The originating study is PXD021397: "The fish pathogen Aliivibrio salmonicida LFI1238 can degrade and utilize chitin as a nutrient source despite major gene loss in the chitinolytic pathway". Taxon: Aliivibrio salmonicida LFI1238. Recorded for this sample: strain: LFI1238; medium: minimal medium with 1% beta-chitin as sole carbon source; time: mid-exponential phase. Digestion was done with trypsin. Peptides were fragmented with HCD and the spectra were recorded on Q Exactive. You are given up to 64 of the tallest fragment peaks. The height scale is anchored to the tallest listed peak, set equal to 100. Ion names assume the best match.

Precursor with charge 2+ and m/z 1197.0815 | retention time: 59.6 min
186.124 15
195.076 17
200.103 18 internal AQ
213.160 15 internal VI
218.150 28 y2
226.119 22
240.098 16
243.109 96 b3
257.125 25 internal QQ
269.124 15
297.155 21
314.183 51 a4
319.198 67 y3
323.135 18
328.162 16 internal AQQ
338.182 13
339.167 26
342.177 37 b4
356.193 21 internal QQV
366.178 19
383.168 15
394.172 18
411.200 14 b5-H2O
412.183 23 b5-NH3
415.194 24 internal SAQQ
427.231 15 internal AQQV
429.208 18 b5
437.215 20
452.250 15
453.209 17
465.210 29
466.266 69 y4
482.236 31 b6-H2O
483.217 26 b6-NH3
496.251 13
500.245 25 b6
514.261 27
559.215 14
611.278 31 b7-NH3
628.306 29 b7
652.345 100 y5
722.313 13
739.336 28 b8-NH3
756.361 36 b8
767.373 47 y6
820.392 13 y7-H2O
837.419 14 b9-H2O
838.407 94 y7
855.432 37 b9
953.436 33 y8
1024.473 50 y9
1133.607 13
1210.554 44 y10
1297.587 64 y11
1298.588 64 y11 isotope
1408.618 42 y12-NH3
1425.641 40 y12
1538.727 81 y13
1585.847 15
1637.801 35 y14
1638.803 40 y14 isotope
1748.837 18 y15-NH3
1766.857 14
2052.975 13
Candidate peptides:
  AGNVSAQQVIQSWADADWFTAK - 0.99
Elemental formula: C107H157N29O34; Mass error: +1.5 ppm; Matched intensity: 79%; Bonds covered: 18 of 21; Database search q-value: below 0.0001; Measured neutral mass: 2392.148 Da; Residues whose order the peaks leave open: A1-N3, A21-K22